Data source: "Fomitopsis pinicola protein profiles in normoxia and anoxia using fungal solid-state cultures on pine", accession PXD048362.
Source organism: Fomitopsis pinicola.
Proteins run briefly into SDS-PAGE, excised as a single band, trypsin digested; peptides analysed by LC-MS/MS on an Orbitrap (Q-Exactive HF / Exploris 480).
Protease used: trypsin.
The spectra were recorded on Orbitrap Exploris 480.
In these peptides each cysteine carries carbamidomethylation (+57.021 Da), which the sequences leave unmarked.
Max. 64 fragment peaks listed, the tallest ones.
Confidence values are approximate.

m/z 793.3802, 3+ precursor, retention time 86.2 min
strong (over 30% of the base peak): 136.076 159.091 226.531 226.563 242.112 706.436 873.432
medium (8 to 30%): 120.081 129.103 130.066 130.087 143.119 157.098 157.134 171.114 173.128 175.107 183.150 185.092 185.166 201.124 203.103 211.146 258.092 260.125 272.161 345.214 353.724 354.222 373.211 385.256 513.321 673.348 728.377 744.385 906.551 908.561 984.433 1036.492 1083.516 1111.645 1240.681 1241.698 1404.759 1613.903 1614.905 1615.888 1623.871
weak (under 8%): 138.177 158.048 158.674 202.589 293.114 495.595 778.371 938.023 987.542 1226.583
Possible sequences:
* EKLEEVWNQWYEACGAPRL [90%]
PTMs: only the fixed ones
Calculated mass: 2377.1161 Da
Mass error: +1.1 ppm
Explained intensity: 22%
Bonds covered: 7 of 18
Protein match: Amidohydrolase-related domain-containing protein (FOMPIDRAFT_85725, S8E1X4)
Location: 458-476
Peak assignments: 136.076 immonium Y | 159.091 immonium W | 385.256 y3 | 513.321 y5 | 673.348 y6 | 728.377 b6 | 744.385 y7 | 873.432 y8 | 1036.492 y9